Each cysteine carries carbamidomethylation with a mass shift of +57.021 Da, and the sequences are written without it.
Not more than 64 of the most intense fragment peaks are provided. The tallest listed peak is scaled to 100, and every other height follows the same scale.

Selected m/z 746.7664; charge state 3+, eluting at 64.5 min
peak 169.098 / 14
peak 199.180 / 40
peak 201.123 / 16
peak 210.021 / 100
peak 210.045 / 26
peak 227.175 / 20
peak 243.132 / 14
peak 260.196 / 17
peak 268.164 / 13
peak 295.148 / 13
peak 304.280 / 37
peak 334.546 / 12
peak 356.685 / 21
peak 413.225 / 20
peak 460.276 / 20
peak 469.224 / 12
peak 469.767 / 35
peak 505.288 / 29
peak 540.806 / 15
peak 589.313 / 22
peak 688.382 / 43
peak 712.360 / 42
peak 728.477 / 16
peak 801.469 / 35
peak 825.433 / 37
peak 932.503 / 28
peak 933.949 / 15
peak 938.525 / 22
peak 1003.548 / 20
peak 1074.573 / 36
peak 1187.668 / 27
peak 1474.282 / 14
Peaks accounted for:
y_2+	260.196
y_4+	460.276
y_5+	589.313
y_6+	688.382
y_7+	801.469
y_8+	932.503
y_9+	1003.548
y_10+	1074.573
y_11+	1187.668
b_2+	227.175
b_10+	938.525
a_2+	199.180
internal-PAV	268.164
Candidate peptides: {"IIPAVASTNAIIAAMLVEEALK": 0.99}
Modified residues: none; Monoisotopic mass: 2237.2705 Da; Mass error: +3.1 ppm; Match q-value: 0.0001; Precursor neutral mass: 2237.277 Da

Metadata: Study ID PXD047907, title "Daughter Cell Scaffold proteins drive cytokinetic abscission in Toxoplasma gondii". Origin (species): Toxoplasma gondii GT1. Recorded for this sample: material: tachyzoites. Proteins were subjected to digestion with trypsin. What were the spectra measured on? Q Exactive.